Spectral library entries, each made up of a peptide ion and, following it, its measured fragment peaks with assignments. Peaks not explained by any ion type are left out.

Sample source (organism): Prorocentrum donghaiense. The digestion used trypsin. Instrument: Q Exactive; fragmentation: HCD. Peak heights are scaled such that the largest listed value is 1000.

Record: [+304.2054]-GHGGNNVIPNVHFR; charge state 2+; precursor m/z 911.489
110.07 (585) (immonium H)
175.12 (450) (y1)
212.10 (144) (int(PN))
285.13 (68) (int(HF))
311.17 (104) (int(PNV))
362.23 (556) (b1)
442.22 (157) (y3-NH3)
448.23 (148) (int(PNVH))
459.25 (256) (y3)
471.30 (369) (a2)
499.29 (315) (b2)
556.31 (134) (b3)
595.30 (96) (int(PNVHF))
613.33 (99) (b4)
727.38 (127) (b5)
752.39 (107) (y6-NH3)
769.41 (1000) (y6)
841.42 (274) (b6)
902.97 (121) (precursor-NH3++)
940.49 (131) (b7)
1053.56 (439) (b8)
1323.68 (323) (y12)
How sure: confident, 99%

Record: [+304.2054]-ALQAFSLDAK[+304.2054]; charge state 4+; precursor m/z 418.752
101.07 (202) (immonium Q)
305.21 (236) (whole tag)
316.15 (39) (int(SLD))
376.25 (1000) (b1)
451.32 (656) (y1)
489.33 (381) (b2)
522.35 (185) (y2)
617.39 (260) (b3)
637.38 (165) (y3)
688.43 (172) (b4)
How sure: confident, 99%

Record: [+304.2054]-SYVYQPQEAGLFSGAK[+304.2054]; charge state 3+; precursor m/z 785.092
101.07 (71) (immonium Q)
136.08 (339) (immonium Y)
198.12 (85) (int(QP-CO))
207.11 (43) (int(FS-CO))
226.12 (552) (int(QP))
235.11 (52) (int(FS))
258.11 (101) (int(QE))
292.13 (106) (int(YQ))
305.21 (120) (whole tag)
337.15 (60) (int(PQE-H2O))
354.18 (35) (int(QPQ))
355.16 (450) (int(PQE))
392.24 (159) (b1)
426.20 (151) (int(YVY))
451.31 (345) (y1)
483.22 (145) (int(QPQE))
522.35 (134) (y2)
527.31 (76) (a2)
537.30 (66) (b2-H2O)
555.30 (301) (b2)
579.37 (362) (y3)
626.38 (112) (a3)
654.37 (614) (b3)
666.41 (407) (y4)
789.44 (44) (a4)
813.47 (313) (y5)
817.43 (348) (b4)
917.50 (111) (a5)
945.49 (1000) (b5)
983.58 (106) (y7)
1183.66 (44) (y9)
1427.70 (64) (b10)
How sure: confident, 99%

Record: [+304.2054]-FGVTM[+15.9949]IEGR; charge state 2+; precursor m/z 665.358
112.09 (187) (immonium R-NH3)
158.09 (221) (y1-NH3)
175.12 (462) (y1)
215.11 (54) (y2-NH3)
232.14 (684) (y2)
305.21 (242) (whole tag)
344.16 (52) (y3-NH3)
361.18 (52) (y3)
424.28 (70) (a1)
452.28 (351) (b1)
509.30 (232) (b2)
608.37 (120) (b3)
633.36 (1000) (precursor-CH4SO++)
658.35 (218) (y6-CH4SO)
709.41 (60) (b4)
757.41 (58) (y7-CH4SO)
814.44 (484) (y8-CH4SO)
How sure: confident, 99%

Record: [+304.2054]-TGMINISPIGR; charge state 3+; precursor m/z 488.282
104.05 (412) (immonium M)
112.09 (45) (immonium R-NH3)
157.10 (165) (int(SP-CO))
158.09 (104) (y1-NH3)
175.12 (420) (y1)
183.11 (46) (int(IS-H2O))
183.15 (365) (int(PI-CO))
185.09 (57) (int(SP))
200.14 (182) (int(IN-CO))
201.12 (44) (int(IS))
211.14 (107) (int(PI))
221.64 (173) (y4++)
228.13 (206) (int(IN))
232.14 (123) (y2)
345.22 (191) (y3)
406.25 (145) (b1)
425.25 (136) (y4-NH3)
442.28 (828) (y4)
445.27 (158) (b2-H2O)
463.28 (899) (b2)
529.31 (703) (y5)
566.32 (429) (a3)
594.32 (1000) (b3)
642.39 (227) (y6)
707.40 (186) (b4)
756.43 (362) (y7)
821.45 (408) (b5)
How sure: confident, 99%

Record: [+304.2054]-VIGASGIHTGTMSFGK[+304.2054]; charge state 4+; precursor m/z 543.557
104.05 (132) (immonium M)
110.07 (834) (immonium H)
226.16 (57) (y1++)
239.11 (49) (int(HT))
305.21 (283) (whole tag)
376.28 (48) (a1)
404.28 (743) (b1)
451.31 (430) (y1)
508.34 (1000) (y2)
517.36 (131) (b2)
520.31 (186) (b8++)
570.83 (104) (b9++)
574.38 (105) (b3)
590.34 (95) (b10-H2O++)
599.34 (133) (b10++)
640.87 (223) (b11-H2O++)
645.41 (40) (b4)
649.87 (114) (b11++)
650.37 (138) (b11++ 13C)
655.40 (137) (y3)
742.43 (42) (y4)
749.90 (166) (b13-H2O++)
789.48 (206) (b6)
902.56 (236) (b7)
How sure: confident, 99%